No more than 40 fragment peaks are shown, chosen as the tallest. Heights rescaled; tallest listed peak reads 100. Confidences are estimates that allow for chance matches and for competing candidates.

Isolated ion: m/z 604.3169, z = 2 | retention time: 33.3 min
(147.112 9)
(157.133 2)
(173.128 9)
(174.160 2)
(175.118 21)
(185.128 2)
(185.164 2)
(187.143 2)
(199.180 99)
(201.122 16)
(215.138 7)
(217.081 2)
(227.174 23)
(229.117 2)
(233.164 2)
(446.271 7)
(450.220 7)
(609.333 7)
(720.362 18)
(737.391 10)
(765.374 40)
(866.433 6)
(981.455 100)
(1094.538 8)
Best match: IIDEQYSLAR (0.90)
Modifications: none
Theoretical neutral mass: 1206.6245 Da
Mass error: -4.3 ppm
Explained intensity: 82%
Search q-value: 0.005
Measured neutral mass: 1206.619 Da
Residues the ladder does not order: S7-A9
Fragment ions: y8 at 981.455 | a2 at 199.180 | b2 at 227.174 | y1 at 175.118 | y6-17 at 720.362 | internal SL at 201.122 | y6 at 737.391 | internal SL-28 at 173.128 | y9 at 1094.538 | y4 at 446.271 | y5 at 609.333 | y7 at 866.433 | internal ID at 229.117 | internal LA-28 at 157.133 | internal LA at 185.128

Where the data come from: Proteins were subjected to digestion with trypsin. Acquisition was done on Q Exactive.